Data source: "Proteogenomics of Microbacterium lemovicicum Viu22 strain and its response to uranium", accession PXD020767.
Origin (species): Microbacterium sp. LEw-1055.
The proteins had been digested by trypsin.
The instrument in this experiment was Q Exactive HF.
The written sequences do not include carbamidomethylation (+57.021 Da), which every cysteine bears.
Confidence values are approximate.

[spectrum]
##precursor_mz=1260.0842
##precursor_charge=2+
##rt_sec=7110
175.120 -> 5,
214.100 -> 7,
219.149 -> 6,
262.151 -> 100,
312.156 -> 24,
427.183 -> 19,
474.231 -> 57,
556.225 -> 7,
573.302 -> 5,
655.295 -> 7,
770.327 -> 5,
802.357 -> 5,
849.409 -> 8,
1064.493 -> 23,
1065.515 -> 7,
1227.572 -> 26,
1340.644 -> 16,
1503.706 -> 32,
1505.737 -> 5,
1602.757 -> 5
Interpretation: FVDPVDDEVYLYSQFEVPDSR
Probability correct: 0.99
Competing matches: none in contention
Elemental formula: C115H163N25O39 | Calculated monoisotopic mass: 2518.1540 Da | Share of listed intensity explained: 93% | Backbone bonds with an ion: 10 of 20 | Measured neutral mass: 2518.154 Da
Identified fragments:
175.120 y1
219.149 a2
262.151 y2
312.156 int VDP
427.183 int DPVD
474.231 y4
556.225 int PVDDE
573.302 y5
655.295 int PVDDEV
770.327 b7-H2O
849.409 y7
1064.493 y9
1227.572 y10
1340.644 y11
1503.706 y12
1602.757 y13